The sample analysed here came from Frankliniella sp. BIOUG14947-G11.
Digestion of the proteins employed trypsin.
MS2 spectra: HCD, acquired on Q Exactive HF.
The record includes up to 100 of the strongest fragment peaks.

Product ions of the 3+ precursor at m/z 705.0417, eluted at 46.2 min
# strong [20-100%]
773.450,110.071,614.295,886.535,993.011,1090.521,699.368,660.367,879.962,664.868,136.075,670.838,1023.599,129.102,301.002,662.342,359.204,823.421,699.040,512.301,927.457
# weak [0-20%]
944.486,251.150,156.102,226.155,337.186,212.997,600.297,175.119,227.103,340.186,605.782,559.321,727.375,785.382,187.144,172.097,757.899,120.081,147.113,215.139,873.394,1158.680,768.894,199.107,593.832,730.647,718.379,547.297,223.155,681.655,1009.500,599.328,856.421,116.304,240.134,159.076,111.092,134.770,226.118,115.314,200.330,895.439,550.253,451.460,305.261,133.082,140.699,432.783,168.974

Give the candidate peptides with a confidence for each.
KPEIMADAAYHILTK[+72.0211]PSR (very likely)

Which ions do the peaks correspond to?
- H immonium, 110.071
- Y immonium, 136.075
- y_1, 175.119
- LT-CO internal, 187.144
- PE-CO internal, 199.107
- LT internal, 215.139
- HI-CO internal, 223.155
- b_2, 226.155
- PE internal, 227.103
- HI internal, 251.150
- b_3-H2O, 337.186
- PEI internal, 340.186
- y_3, 359.204
- y_8++, 512.301
- y_4, 559.321
- y_9++, 593.832
- b_5, 599.328
- b_11-NH3++, 605.782
- b_11++, 614.295
- y_5, 660.367
- y_17+++, 662.342
- y_11++, 664.868
- b_12++, 670.838
- prec-H2O+++, 699.040
- prec-NH3+++, 699.368
- b_13-H2O++, 718.379
- b_13++, 727.375
- y_13++, 757.899
- b_14-H2O++, 768.894
- y_6, 773.450
- b_7, 785.382
- y_14++, 823.421
- b_8, 856.421
- y_15++, 879.962
- y_7, 886.535
- b_9, 927.457
- y_16++, 944.486
- y_17++, 993.011
- y_8, 1023.599
- b_10, 1090.521